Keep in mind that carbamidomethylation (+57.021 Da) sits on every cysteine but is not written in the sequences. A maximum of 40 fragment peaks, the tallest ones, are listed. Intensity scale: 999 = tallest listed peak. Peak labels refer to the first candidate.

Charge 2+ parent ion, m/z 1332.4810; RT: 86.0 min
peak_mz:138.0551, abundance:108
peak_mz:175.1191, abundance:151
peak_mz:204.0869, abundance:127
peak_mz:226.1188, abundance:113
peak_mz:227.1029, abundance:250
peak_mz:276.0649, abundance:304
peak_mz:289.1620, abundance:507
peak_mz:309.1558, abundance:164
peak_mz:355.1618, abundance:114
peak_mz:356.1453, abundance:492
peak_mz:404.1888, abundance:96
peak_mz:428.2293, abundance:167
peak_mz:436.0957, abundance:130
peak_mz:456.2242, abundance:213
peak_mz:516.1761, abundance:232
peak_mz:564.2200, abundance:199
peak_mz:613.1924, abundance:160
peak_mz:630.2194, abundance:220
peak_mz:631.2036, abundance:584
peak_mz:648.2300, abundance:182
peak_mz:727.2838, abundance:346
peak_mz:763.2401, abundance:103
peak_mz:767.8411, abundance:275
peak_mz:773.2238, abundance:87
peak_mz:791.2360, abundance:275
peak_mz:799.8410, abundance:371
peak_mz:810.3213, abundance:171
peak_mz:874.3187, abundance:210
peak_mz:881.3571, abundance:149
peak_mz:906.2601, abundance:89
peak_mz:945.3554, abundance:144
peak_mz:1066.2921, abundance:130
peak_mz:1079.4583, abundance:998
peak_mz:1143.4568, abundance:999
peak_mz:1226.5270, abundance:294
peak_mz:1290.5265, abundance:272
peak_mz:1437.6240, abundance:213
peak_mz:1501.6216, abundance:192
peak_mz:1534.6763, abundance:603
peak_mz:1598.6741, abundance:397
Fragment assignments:
- y1, 175.1191
- y2, 289.1620
- y3, 404.1888
- y4, 564.2200
- y5, 727.2838
- y6, 874.3187
- y7, 945.3554
- y9, 1143.4568
- y10, 1290.5265
- y12, 1501.6216
- y13, 1598.6741
- y13^2+, 799.8410
- b2, 276.0649
- b5, 631.2036
- b6, 791.2360
- b7, 906.2601
- b8, 1066.2921
- y6-CH4SO, 810.3213
- y7-CH4SO, 881.3571
- y9-CH4SO, 1079.4583
- y10-CH4SO, 1226.5270
- y12-CH4SO, 1437.6240
- y13-CH4SO, 1534.6763
- y13-CH4SO^2+, 767.8411
- b5-H2O, 613.1924
- b6-H2O, 773.2238
- a6, 763.2401
- PQ[+0.9840] internal, 227.1029
- PPN internal, 309.1558
- PQ[+0.9840]E internal, 356.1453
- CDC internal, 436.0957
- PPNF internal, 456.2242
- CPQ[+0.9840]E internal, 516.1761
Likeliest peptide: DCPQ[+0.9840]ECDCPPNFPTAM[+15.9949]YCDNR (prob. 0.95)
Chemical formula: C106H154N30O41S5
Monoisotopic mass: 2662.9491 Da
Mass error: -0.6 ppm
Intensity explained: 90%
Backbone bonds with an ion: 15 of 20
From protein: Fibromodulin (FMOD, Q06828)
Protein positions: 75-95
Organism: Homo sapiens
Observed mass: 2662.947 Da

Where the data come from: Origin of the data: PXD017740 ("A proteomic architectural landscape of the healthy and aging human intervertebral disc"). The biological material was derived from Homo sapiens. Spatial proteomics of human lumbar intervertebral discs from a young and an aged cadaver, sampling 11 locations (outer and inner annulus fibrosus, nucleus pulposus and transition zone) across three disc levels to build a reference proteome and describe age-related changes. Experimental condition: material: intervertebral disc; extract: 4M guanidine hydrochloride extract, tryptic peptides; fraction: high pH reversed-phase fraction 2. Digestion protease: trypsin. Spectra were recorded on Orbitrap Fusion Lumos using HCD fragmentation.